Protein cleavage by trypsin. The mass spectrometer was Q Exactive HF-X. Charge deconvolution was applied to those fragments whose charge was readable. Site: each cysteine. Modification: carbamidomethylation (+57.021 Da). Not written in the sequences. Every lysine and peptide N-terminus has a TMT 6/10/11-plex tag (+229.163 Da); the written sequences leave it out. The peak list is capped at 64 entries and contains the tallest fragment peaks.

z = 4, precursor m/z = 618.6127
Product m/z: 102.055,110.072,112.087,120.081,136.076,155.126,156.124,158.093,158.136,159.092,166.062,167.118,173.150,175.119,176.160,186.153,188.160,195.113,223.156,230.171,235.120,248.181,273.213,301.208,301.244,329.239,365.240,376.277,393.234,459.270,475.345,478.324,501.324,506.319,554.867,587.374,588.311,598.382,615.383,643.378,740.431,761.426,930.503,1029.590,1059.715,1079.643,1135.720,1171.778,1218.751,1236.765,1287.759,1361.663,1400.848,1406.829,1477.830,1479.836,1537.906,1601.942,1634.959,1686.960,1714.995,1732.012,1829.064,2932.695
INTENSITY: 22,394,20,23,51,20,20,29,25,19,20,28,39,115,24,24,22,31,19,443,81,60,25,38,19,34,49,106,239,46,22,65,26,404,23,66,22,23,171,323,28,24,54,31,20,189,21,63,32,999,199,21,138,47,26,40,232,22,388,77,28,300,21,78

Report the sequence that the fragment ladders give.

With a charge of 4+, the precursor at m/z 618.6127 amounts to 2470.422 Da as a neutral molecule.

We read the y series from the C-terminus, starting from water plus a proton (19.018):
y1 175.119: +156.101 = R
y(n) 459.270: +284.151 = possibly Q + R (order not shown)
y(n) 588.311: +129.041 = E
y(n) 930.503: +342.192 = possibly R + W (order not shown)
y(n) 1287.759: +357.256 = K(+229.16)
y(n) 1400.848: +113.089 = L/I
y(n) 1537.906: +137.058 = H
y(n) 1634.959: +97.053 = P
y(n) 1732.012: +97.053 = P
y(n) 1829.064: +97.052 = P
MH+ exceeds the last y ion by 642.36, corresponding to a gap (residues unknown)

Starting from a proton (1.007), the b series reads from the N-terminus:
b1 393.234: +392.227 = Y with the terminal +229.16
b2 506.319: +113.085 = L/I
b3 643.378: +137.059 = H
b4 740.431: +97.053 = P

That gives YLHPPPHLK<342.192>E<284.151>R; these steps do not settle the rest. Each L may be isoleucine.

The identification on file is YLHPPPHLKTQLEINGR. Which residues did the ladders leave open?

TQL weighs 342.190, for the gap of 342.192.
ING weighs 284.148, for the gap of 284.151.
The whole peptide comes to 2470.421 Da, against 2470.422 measured.

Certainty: 0.99
Fragment assignments: 102.055 is immonium E | 110.072 is immonium H | 112.087 is immonium R-17 | 136.076 is immonium Y | 158.093 is y1-17 | 167.118 is int PP-28 | 175.119 is y1 | 195.113 is int PP | 230.171 is cleaved tag | 235.120 is int HP | 365.240 is a1 | 393.234 is b1 | 459.270 is y4 | 478.324 is a2 | 506.319 is b2 | 587.374 is int KTQ | 588.311 is y5 | 615.383 is a3 | 643.378 is b3 | 740.431 is b4 | 930.503 is y8 | 1287.759 is y9 | 1400.848 is y10 | 1537.906 is y11 | 1634.959 is y12 | 1714.995 is y13-17 | 1732.012 is y13 | 1829.064 is y14